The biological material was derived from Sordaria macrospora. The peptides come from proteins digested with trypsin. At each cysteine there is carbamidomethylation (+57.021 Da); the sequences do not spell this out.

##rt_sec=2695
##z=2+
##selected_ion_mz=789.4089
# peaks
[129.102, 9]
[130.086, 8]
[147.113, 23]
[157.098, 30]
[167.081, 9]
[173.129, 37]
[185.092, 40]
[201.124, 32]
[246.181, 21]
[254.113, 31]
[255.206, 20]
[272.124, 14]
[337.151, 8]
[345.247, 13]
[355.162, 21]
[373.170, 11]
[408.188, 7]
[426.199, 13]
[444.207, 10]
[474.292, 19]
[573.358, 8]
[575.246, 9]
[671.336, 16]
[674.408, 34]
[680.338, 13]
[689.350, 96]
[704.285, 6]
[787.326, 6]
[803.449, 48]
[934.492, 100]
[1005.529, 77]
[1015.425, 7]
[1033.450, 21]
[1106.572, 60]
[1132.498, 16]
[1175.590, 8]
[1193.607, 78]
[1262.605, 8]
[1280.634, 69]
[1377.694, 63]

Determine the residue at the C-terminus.
K, that is, lysine.

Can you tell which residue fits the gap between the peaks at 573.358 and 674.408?
The gap amounts to 101.050; the matching residue is threonine (T) at residue mass 101.048.

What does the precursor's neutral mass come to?
(m/z − 1.00728) × 2 = 1576.803 Da.

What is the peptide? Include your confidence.
VTPSSTAMETVEVVK, 99%

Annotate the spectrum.
129.102 -> y1-H2O, 130.086 -> y1-NH3, 147.113 -> y1, 157.098 -> internal-PS-CO, 167.081 -> internal-PS-H2O, 173.129 -> a2, 185.092 -> internal-PS, 201.124 -> b2, 246.181 -> y2, 254.113 -> internal-PSS-H2O, 272.124 -> internal-PSS, 345.247 -> y3, 373.170 -> internal-TPSS, 444.207 -> internal-PSSTA, 474.292 -> y4, 573.358 -> y5, 575.246 -> internal-PSSTAM, 674.408 -> y6, 680.338 -> y13-H2O++, 689.350 -> y13++, 803.449 -> y7, 934.492 -> y8, 1005.529 -> y9, 1106.572 -> y10, 1175.590 -> y11-H2O, 1193.607 -> y11, 1280.634 -> y12, 1377.694 -> y13

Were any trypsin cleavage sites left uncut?
There are none.

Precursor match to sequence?
A theoretical m/z of 789.4082 puts the error at +0.9 ppm.